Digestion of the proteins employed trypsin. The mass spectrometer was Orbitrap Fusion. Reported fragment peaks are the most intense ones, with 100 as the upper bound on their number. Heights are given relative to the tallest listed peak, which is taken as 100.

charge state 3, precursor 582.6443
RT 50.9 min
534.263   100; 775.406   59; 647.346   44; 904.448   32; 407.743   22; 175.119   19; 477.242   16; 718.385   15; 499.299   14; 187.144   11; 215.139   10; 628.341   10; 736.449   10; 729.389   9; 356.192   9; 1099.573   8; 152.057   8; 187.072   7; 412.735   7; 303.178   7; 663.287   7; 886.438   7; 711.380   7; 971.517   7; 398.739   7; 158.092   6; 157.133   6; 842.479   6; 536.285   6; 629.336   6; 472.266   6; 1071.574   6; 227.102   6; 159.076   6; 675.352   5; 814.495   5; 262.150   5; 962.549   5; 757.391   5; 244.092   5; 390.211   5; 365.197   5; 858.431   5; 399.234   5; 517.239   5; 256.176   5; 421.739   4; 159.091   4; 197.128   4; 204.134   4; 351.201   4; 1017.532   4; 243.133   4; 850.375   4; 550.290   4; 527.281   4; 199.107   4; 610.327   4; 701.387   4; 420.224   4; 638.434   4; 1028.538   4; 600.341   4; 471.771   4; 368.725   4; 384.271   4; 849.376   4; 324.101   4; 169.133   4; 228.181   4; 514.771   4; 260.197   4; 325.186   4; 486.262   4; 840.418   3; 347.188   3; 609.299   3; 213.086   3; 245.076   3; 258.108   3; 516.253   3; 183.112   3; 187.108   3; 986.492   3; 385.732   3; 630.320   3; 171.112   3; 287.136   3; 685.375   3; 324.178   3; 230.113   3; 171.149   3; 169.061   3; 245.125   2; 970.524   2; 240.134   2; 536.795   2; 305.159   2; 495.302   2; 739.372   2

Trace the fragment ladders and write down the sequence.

The precursor, m/z 582.6443 with charge state 3+, has neutral mass 1744.911 Da.

The y ions, taken from the C-terminus, build up from water plus a proton (19.018):
y1 175.119: +156.101 = R
y2 262.150: +87.031 = S
y3 390.211: +128.061 = Q
y4 477.242: +87.031 = S
y5 534.263: +57.021 = G
y6 647.346: +113.083 = L/I
y7 718.385: +71.039 = A
y8 775.406: +57.021 = G
y9 904.448: +129.042 = E
y10 1017.532: +113.084 = L/I
Delta (MH+ - last y): 728.39 = an unassigned stretch

b ladder from the N-terminus, baseline proton = 1.007:
b2 256.176: +255.169 = a gap that may be R + V (this step gives no order)
b3 384.271: +128.095 = K
b4 499.299: +115.028 = D
b5 628.341: +129.042 = E
b6 729.389: +101.048 = T
b7 842.479: +113.090 = L/I
b8 971.517: +129.038 = E
b9 1028.538: +57.021 = G
b10 1099.573: +71.035 = A

Reading, N- to C-terminus: {255.169}KDETLEGALGSQSR (unresolved stretches are given as masses). Mass does not tell L from I, so L stands for either.

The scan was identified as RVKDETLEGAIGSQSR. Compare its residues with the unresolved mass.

RV accounts for the 255.169 gap (calc. 255.170).
The whole peptide comes to 1744.907 Da, against 1744.911 measured.

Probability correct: 0.99
Peak identities: 158.092 [y1-NH3] | 159.076 [int(EG-CO)] | 169.061 [int(EG-H2O)] | 171.112 [int(IG)] | 175.119 [y1] | 187.072 [int(EG)] | 187.144 [int(TL-CO)] | 197.128 [int(TL-H2O)] | 215.139 [int(TL)] | 228.181 [a2] | 243.133 [int(LE)] | 245.076 [int(DE)] | 245.125 [y2-NH3] | 256.176 [b2] | 258.108 [int(EGA)] | 262.150 [y2] | 324.178 [y6^2+] | 356.192 [b6-H2O^2+] | 365.197 [b6^2+] | 384.271 [b3] | 390.211 [y3] | 412.735 [b7-H2O^2+] | 421.739 [b7^2+] | 477.242 [y4] | 486.262 [b8^2+] | 499.299 [b4] | 514.771 [b9^2+] | 516.253 [y5-H2O] | 517.239 [y5-NH3] | 534.263 [y5] | 550.290 [b10^2+] | 610.327 [b5-H2O] | 628.341 [b5] | 629.336 [y6-H2O] | 630.320 [y6-NH3] | 647.346 [y6] | 711.380 [b6-H2O] | 718.385 [y7] | 729.389 [b6] | 757.391 [y8-H2O] | 775.406 [y8] | 842.479 [b7] | 886.438 [y9-H2O] | 904.448 [y9] | 971.517 [b8] | 1017.532 [y10] | 1028.538 [b9] | 1071.574 [a10] | 1099.573 [b10]